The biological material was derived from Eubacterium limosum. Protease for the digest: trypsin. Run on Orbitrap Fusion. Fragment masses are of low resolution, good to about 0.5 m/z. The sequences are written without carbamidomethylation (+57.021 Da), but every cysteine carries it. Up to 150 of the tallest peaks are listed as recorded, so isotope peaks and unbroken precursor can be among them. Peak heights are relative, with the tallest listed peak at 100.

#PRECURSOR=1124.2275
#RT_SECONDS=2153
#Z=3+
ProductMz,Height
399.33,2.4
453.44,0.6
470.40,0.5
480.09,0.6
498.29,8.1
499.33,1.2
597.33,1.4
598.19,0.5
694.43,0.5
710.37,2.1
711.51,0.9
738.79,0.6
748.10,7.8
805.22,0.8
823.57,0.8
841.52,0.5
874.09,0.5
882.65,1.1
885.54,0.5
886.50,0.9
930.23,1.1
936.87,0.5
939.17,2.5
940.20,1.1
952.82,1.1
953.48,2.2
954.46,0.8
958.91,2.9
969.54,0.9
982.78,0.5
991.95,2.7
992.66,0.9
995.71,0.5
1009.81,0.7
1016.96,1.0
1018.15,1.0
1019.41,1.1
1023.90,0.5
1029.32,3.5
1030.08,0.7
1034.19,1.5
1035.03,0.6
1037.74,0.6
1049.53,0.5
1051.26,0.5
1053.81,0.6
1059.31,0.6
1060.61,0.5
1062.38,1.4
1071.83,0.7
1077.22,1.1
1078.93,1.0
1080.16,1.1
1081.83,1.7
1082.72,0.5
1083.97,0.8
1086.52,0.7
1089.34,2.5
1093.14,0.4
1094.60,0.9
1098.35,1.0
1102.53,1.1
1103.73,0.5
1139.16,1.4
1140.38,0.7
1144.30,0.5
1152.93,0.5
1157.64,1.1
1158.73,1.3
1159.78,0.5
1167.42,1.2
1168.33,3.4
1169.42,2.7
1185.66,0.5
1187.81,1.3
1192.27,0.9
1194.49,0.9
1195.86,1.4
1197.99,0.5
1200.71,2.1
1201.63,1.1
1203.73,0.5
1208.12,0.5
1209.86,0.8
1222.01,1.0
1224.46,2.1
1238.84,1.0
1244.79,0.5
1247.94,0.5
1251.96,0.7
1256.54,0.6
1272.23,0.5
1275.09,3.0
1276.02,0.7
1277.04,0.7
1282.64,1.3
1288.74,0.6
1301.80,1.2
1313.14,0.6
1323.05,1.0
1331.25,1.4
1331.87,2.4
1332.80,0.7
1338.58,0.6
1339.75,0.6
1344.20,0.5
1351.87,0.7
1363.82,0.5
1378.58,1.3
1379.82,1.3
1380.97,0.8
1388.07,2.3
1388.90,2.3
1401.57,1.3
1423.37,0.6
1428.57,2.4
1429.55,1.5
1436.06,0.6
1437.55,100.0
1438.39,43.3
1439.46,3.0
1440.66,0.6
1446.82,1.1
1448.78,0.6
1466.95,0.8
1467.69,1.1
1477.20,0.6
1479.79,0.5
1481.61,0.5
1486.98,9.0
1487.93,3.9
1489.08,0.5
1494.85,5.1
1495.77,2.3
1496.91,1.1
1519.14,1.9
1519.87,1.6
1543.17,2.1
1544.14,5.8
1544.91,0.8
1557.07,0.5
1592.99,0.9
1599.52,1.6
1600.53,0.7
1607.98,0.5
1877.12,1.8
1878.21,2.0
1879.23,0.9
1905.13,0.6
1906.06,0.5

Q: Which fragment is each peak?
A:
710.37 → y(5)+
1494.85 → y(12)+
748.10 → y(12)++
1224.46 → y(21)++
1486.98 → y(26)++
991.95 → y(26)+++
1543.17 → y(27)++
1029.32 → y(27)+++
399.33 → b(4)+
939.17 → b(18)++
1388.07 → b(26)++
498.29 → y(3)+ or b(5)+
1437.55 → b(27)++ or y(25)++
711.51 → y(5)+ isotope
1495.77 → y(12)+ isotope

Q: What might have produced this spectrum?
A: DAVLVPLDTIGDEKPEALPDSDQEILVYCR
Estimated probability: 99%

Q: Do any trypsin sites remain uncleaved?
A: Zero missed sites.

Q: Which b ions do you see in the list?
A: b4, b18 and b26.